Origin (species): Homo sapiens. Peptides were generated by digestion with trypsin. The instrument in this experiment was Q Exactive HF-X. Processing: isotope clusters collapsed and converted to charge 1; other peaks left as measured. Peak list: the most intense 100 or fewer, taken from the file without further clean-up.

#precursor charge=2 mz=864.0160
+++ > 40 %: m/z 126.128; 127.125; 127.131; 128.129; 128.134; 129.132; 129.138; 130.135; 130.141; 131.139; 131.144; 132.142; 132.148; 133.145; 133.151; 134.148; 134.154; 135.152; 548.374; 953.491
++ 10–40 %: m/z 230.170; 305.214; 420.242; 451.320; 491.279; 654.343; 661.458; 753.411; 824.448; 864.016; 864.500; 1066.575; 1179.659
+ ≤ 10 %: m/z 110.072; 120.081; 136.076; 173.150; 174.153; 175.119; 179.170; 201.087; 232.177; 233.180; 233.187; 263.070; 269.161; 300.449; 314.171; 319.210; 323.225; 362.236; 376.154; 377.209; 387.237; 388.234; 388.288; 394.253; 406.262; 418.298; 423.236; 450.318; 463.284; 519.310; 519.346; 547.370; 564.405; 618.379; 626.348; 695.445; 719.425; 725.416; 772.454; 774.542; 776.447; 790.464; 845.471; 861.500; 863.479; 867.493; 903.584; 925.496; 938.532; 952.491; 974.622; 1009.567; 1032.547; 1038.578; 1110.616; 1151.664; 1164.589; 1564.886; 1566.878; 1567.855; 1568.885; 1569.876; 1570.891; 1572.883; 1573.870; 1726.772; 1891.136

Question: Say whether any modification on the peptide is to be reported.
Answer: Yes. Mods: a TMTpro tag on the N-terminus and a TMTpro tag on K10.

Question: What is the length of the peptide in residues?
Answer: It contains 10 residues.

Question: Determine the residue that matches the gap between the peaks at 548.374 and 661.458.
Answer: Difference 113.084, in line with leucine or isoleucine (L/I) (residue mass 113.084).

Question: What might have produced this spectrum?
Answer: [TMTpro]-GEYVAEILPK[TMTpro] - very high

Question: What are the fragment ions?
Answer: tag reporter (126.128); tag reporter (127.125); tag reporter (127.131); tag reporter (128.129); tag reporter (128.134); tag reporter (129.132); tag reporter (129.138); tag reporter (130.135); tag reporter (130.141); tag reporter (131.139); tag reporter (131.144); tag reporter (132.142); tag reporter (132.148); tag reporter (133.145); tag reporter (133.151); tag reporter (134.148); tag reporter (134.154); tag reporter (135.152); immonium Y (136.076); internal AE (201.087); whole tag (305.214); internal AEI (314.171); b1+ (362.236); y1+ (451.320); a2+ (463.284); b2+ (491.279); y2+ (548.374); a3+ (626.348); b3+ (654.343); y3+ (661.458); a4+ (725.416); b4+ (753.411); y4+ (774.542); b5+ (824.448); precursor++ (864.016); y5+ (903.584); a6+ (925.496); b6+ (953.491); y6+ (974.622); a7+ (1038.578); b7+ (1066.575); a8+ (1151.664); b8+ (1179.659)

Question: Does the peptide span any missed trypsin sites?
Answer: Count: 0.